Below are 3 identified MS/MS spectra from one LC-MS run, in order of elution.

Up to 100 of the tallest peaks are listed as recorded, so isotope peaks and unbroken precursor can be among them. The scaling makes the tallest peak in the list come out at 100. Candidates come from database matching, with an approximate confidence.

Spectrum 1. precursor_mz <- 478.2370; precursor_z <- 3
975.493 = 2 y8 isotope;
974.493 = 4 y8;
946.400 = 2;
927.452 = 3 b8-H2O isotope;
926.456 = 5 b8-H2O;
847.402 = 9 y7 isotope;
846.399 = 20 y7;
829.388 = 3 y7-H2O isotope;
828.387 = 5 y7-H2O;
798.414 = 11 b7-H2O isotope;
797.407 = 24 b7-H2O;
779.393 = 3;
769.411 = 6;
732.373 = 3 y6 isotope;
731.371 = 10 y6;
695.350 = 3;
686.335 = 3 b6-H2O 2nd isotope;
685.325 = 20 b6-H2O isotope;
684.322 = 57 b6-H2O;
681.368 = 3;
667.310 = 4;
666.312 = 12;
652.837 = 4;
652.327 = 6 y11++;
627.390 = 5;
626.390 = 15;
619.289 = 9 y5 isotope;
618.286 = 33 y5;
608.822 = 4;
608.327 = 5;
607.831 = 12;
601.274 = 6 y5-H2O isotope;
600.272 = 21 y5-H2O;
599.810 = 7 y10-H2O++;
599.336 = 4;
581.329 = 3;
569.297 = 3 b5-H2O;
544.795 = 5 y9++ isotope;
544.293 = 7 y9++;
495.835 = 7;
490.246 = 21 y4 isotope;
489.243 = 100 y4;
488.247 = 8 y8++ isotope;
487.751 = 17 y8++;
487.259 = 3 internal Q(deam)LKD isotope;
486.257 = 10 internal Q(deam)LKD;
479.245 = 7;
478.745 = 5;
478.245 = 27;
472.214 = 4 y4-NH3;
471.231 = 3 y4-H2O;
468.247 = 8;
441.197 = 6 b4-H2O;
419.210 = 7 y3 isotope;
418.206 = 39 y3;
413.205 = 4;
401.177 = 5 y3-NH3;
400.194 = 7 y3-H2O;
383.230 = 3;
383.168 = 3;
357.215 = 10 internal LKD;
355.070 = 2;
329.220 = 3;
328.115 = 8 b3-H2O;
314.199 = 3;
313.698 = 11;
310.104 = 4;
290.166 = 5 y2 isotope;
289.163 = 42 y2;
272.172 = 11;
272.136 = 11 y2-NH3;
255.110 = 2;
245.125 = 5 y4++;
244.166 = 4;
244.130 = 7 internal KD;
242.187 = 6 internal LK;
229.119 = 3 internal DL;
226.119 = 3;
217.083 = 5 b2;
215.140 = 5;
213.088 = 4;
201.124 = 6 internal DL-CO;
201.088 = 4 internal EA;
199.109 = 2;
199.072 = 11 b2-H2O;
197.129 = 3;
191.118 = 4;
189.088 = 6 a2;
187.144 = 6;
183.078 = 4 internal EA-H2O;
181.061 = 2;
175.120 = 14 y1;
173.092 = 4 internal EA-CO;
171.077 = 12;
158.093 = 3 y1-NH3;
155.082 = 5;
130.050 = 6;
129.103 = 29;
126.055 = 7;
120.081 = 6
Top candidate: ESQ(deam)LKDLEAENR
Match probability: 99%
Molecular formula: C58H97N17O25; Share of listed intensity explained: 70%; From protein: RUN domain-containing protein 3A (RUNDC3A, Q59EK9); Residues: 276-287; Residues the ladder does not order: none

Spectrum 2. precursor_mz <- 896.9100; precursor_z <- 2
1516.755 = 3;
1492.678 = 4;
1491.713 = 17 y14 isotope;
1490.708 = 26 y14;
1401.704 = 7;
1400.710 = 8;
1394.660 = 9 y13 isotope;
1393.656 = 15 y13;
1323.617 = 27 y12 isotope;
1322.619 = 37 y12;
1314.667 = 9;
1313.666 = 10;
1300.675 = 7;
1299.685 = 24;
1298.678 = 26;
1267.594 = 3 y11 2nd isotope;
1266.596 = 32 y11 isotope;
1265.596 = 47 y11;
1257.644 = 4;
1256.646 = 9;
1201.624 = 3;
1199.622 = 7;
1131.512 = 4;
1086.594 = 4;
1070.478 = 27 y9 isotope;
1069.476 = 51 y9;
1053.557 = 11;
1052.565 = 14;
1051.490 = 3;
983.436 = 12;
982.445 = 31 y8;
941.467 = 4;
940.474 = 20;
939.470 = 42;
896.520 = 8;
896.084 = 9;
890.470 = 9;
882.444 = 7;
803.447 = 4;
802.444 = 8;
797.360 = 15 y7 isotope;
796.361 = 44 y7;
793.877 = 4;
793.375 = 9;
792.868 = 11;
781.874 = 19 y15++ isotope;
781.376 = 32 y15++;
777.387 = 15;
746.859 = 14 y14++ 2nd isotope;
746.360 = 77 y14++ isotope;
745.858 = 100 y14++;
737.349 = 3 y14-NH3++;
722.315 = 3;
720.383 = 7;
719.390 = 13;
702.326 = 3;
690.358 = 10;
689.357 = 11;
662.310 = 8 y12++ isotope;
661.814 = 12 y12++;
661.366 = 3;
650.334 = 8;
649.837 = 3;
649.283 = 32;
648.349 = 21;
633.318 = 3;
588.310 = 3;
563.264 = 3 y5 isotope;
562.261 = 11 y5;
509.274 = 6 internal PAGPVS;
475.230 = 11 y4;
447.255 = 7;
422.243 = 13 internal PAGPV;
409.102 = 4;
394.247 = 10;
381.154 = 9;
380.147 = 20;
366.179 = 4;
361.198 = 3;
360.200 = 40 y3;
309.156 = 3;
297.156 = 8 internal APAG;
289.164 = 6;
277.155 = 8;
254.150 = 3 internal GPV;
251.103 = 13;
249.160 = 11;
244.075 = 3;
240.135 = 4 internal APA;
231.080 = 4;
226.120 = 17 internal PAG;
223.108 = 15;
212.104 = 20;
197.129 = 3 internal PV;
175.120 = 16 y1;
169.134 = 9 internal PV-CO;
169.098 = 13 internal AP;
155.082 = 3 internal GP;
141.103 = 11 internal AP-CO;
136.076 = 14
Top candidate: AC(cam)APAGPVSWFSSDGQR
Match probability: 99%
Molecular formula: C77H113N23O25S; Share of listed intensity explained: 58%; From protein: RUN domain-containing protein 3A (RUNDC3A, Q59EK9); Residues: 75-91; Residues the ladder does not order: A1-C2, P7-V8, F11-S12, G15-Q16

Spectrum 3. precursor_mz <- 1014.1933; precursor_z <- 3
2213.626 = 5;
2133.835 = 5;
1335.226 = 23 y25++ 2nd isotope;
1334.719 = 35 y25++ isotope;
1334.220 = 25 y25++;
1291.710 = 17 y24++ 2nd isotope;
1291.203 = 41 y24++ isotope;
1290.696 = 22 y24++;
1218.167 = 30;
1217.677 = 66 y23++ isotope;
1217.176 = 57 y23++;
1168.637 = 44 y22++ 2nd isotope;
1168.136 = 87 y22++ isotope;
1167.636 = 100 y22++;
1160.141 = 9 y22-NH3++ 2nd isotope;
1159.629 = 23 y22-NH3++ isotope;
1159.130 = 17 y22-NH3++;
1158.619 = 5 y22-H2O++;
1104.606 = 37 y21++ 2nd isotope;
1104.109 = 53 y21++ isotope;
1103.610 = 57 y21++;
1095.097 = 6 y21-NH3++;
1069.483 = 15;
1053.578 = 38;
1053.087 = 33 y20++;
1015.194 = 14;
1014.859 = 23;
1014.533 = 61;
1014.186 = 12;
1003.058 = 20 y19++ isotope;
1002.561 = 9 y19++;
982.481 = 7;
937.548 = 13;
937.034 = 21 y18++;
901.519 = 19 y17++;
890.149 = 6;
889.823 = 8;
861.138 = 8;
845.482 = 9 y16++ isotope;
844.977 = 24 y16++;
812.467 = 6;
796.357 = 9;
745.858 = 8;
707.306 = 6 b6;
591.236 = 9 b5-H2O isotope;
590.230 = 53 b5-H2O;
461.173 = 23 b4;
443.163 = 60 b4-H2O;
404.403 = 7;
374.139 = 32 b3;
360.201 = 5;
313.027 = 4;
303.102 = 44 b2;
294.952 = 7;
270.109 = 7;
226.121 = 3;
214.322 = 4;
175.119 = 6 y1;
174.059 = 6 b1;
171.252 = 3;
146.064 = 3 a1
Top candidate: (ac)-MEASFVQTTMALGLSSKKASSRNVAVER
Match probability: 90%
Molecular formula: C128H218N38O43S2; Share of listed intensity explained: 78%; From protein: RUN domain-containing protein 3A (RUNDC3A, Q59EK9); Residues: 1-28; Residues the ladder does not order: G13-E27

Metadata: In terms of species, the sample is from Homo sapiens. Digested with trypsin. Ions fragmented via HCD.